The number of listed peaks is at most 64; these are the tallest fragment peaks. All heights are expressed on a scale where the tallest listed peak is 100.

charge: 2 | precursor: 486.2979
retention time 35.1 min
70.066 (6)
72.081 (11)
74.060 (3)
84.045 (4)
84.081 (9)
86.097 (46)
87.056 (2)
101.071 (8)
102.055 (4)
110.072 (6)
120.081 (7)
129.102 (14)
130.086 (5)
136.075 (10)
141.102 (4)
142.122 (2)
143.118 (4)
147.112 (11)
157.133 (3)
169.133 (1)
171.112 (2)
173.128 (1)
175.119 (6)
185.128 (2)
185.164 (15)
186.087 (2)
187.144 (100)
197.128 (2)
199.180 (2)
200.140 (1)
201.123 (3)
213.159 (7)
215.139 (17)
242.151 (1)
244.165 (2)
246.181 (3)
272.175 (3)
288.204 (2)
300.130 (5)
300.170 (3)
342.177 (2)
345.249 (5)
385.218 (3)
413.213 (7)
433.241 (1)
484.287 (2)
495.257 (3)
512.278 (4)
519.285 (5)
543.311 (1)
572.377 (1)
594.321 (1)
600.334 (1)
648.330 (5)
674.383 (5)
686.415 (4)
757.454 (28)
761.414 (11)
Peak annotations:
72.081: V immonium
74.060: a1
84.081: K-17 immonium
86.097: L/I immonium
87.056: N immonium
129.102: y1-18
130.086: y1-17
147.112: y1
157.133: IA-28 internal
185.128: IA internal
185.164: IV-28 internal
186.087: AN internal
187.144: a2
197.128: b2-18
213.159: IV internal
215.139: b2
246.181: y2
300.130: ANN internal
342.177: NNI internal
345.249: y3
413.213: IANN internal
572.377: y5
686.415: y6
757.454: y7
Assignment: TIANNIVVK
Confidence: confident, 99%
Modified residues: none
Molecular formula: C43H78N12O13
Error: +0.1 ppm
Explained intensity: 71%

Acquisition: The sample material stems from Nasonia vitripennis. The protein sample was treated with trypsin for digestion. Spectra from Q Exactive HF.